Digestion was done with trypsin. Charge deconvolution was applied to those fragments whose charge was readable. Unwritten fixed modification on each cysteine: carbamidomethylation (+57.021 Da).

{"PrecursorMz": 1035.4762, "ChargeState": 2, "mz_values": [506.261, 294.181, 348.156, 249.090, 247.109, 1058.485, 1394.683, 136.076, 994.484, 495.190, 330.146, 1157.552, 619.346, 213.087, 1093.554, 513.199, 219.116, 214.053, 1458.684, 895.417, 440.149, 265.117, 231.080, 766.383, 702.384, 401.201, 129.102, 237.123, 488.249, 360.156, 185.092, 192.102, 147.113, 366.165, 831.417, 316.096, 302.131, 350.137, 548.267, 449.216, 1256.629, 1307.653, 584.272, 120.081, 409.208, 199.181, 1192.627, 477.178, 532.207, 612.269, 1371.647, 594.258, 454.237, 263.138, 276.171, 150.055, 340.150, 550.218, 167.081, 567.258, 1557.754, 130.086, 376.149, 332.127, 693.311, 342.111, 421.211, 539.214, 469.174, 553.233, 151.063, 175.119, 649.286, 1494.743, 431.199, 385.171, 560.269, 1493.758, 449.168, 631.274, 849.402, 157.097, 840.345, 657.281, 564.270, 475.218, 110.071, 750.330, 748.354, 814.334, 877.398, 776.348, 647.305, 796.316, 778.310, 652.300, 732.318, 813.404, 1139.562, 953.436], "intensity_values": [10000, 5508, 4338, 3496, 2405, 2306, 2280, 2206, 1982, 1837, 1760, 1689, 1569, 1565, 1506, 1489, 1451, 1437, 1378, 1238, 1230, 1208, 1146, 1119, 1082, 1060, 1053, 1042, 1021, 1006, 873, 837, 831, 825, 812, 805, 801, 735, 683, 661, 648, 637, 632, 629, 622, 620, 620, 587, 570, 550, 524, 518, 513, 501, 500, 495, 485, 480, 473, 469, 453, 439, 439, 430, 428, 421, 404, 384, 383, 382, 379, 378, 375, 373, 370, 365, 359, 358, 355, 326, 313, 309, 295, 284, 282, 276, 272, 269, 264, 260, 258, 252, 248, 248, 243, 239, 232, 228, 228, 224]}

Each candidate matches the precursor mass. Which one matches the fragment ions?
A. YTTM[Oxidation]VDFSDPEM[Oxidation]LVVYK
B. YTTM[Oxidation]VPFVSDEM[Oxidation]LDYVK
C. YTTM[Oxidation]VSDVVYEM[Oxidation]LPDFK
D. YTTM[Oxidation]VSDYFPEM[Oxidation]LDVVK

C. How many b and y ions does each candidate match? 7 for A, 7 for B, 18 for C and 11 for D.

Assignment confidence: confident, 99%
Peak annotations: {"506.261": "y4", "294.181": "y2", "348.156": "b3-H2O", "249.090": "TM[Oxidation] internal", "247.109": "b2-H2O", "1058.485": "y8", "1394.683": "y12-CH4SO", "136.076": "Imm-Y", "994.484": "y8-CH4SO", "495.190": "b4-H2O", "1157.552": "y9", "619.346": "y5", "213.087": "PD internal", "1093.554": "y9-CH4SO", "513.199": "b4", "1458.684": "y12", "895.417": "y7", "440.149": "YEM[Oxidation] internal", "265.117": "b2", "231.080": "TM[Oxidation]-H2O internal", "766.383": "y6", "702.384": "y6-CH4SO", "401.201": "VSDV internal", "129.102": "y1-H2O", "237.123": "a2", "488.249": "y4-H2O", "360.156": "PDF internal", "185.092": "PD-CO internal", "147.113": "y1", "366.165": "b3", "350.137": "TTM[Oxidation] internal", "1256.629": "y10", "1307.653": "y11-CH4SO", "584.272": "a5", "120.081": "Imm-F", "409.208": "y3", "1192.627": "y10-CH4SO", "612.269": "b5", "1371.647": "y11", "594.258": "b5-H2O", "263.138": "VY internal", "276.171": "y2-H2O", "1557.754": "y13", "130.086": "y1-NH3", "332.127": "TTM[Oxidation]-H2O internal", "539.214": "VYEM[Oxidation] internal", "553.233": "YEM[Oxidation]L internal", "1493.758": "y13-CH4SO", "449.168": "M[Oxidation]VSD internal", "849.402": "b8-CH4SO", "750.330": "b7-CH4SO", "814.334": "b7", "796.316": "b7-H2O"}